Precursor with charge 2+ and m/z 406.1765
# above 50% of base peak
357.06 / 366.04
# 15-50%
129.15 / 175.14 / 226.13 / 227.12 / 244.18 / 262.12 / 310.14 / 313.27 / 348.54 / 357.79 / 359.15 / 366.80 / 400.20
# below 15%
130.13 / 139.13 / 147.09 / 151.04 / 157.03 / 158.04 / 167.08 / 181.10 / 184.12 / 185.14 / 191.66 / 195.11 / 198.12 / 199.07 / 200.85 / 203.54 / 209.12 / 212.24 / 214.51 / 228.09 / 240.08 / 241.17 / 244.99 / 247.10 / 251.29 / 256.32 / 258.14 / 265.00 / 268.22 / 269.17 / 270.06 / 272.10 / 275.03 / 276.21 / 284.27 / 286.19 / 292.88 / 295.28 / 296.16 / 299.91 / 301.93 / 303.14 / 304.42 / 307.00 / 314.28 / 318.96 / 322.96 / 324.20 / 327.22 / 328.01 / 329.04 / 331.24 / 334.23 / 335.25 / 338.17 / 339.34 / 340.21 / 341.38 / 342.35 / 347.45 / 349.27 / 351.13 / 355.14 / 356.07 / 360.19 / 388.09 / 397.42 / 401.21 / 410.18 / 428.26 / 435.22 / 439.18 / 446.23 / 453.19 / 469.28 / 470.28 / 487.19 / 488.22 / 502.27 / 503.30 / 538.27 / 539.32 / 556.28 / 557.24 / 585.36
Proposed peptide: AGGT(+79.97)NGVR, moderate, 80%
Neutral mass: 810.338 Da
Peak assignments: 129.15 b(2), 158.04 a(3) or y(1)-NH3, 175.14 y(1), 269.17 b(4)-H3PO4, 313.27 y(3)-H2O, 331.24 y(3), 342.35 y(6)^2, 357.06 p-H3PO4^2, 428.26 y(4)-NH3, 538.27 b(6), 585.36 y(6)-H3PO4

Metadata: Species: Mus musculus. For these measurements the instrument was Orbitrap Fusion Lumos. Fragment tolerance: 0.5 m/z.